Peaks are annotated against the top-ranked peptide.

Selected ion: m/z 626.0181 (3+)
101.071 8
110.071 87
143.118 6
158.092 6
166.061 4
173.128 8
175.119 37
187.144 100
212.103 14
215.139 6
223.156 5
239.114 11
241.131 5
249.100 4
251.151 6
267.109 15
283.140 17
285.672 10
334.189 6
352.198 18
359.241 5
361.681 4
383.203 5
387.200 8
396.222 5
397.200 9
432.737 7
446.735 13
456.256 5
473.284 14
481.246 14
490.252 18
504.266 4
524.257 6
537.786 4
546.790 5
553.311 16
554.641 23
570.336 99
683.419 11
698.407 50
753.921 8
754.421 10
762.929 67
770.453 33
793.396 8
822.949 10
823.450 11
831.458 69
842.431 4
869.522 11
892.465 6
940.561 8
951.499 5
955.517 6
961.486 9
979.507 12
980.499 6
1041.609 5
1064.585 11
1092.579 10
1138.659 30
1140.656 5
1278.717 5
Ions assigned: imm(H) (110.07), y(1)-NH3 (158.09), y(1) (175.12), a(2) (187.14), PN internal (212.10), b(2) (215.14), LH-CO internal (223.16), HE-CO internal (239.11), HE-H2O internal (249.10), LH internal (251.15), HE internal (267.11), PNA internal (283.14), y(5)^2 (285.67), b(3)-H2O (334.19), b(3) (352.20), y(3) (359.24), ETR internal (387.20), LPNA internal (396.22), y(4)-NH3 (456.26), y(4) (473.28), b(4) (481.25), b(9)^2 (504.27), HETR internal (524.26), y(5)-NH3 (553.31), y(15)^3 (554.64), y(5) (570.34), y(6) (683.42), y(13)^2 (698.41), y(14)-H2O^2 (753.92), y(14)-NH3^2 (754.42), y(14)^2 (762.93), y(7) (770.45), y(15)-NH3^2 (822.95), y(15)-NH3^2 13C (823.45), y(15)^2 (831.46), y(8) (869.52), y(9) (940.56), y(10) (1041.61), y(11) (1138.66)
Leading candidate: TLHETRPTAVSLPNALR (prob. 99%)
Theoretical neutral mass: 1875.0326 Da
Precursor mass error: -0.1 ppm
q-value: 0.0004
Source protein: Ribose 1,5-bisphosphate isomerase (HVO_0966, D4GV73)
Location: 60-76
Species: Haloferax volcanii
Measured neutral mass: 1875.032 Da
Stretches of unproven order: T1-L2, T5-R6, A15-L16

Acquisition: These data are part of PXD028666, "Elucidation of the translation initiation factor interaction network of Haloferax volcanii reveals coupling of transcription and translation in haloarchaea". This one is from Haloferax volcanii. Recorded for this sample: material: cytoplasmic extract, nickel affinity eluate; extract: His6-tag co-affinity isolation, tryptic digest. The digesting enzyme was trypsin. MS2 spectra: HCD, acquired on LTQ Orbitrap Velos.